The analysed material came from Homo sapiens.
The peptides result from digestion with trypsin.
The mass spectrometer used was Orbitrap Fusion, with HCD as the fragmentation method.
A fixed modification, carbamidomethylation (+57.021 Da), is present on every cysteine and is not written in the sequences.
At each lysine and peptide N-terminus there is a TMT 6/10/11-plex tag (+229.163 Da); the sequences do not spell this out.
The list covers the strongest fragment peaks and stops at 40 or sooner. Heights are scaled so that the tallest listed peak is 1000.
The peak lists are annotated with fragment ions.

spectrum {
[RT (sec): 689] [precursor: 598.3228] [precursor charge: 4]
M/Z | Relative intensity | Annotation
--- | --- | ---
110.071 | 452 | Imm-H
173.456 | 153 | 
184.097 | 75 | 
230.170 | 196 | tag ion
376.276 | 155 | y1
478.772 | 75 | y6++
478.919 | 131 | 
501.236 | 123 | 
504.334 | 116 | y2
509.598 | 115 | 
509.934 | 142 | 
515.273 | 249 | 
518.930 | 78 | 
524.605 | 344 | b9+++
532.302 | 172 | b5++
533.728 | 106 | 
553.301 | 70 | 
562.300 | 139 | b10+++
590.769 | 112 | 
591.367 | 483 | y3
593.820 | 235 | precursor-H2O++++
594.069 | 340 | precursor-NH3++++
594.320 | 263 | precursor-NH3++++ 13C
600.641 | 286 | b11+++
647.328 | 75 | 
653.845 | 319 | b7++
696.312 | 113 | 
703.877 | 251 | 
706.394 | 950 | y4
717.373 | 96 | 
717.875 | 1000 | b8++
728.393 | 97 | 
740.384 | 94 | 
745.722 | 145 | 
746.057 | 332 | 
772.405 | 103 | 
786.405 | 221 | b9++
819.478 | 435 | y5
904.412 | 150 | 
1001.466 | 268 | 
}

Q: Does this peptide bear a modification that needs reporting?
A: No reportable modification.

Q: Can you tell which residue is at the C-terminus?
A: K = lysine.

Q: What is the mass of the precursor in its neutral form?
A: M = (m/z − 1.00728) × 4 = 2389.262 Da.

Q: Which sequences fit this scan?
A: STCQKENQHLDSQK
Probability correct: 0.99
Next best: none close

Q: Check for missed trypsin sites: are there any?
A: Cleavage was missed after K5, for a total of 1.

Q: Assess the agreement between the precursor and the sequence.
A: With a calculated m/z of 598.3230, the error comes to -0.3 ppm.

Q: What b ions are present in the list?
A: b5, b7, b8, b9, b10 and b11.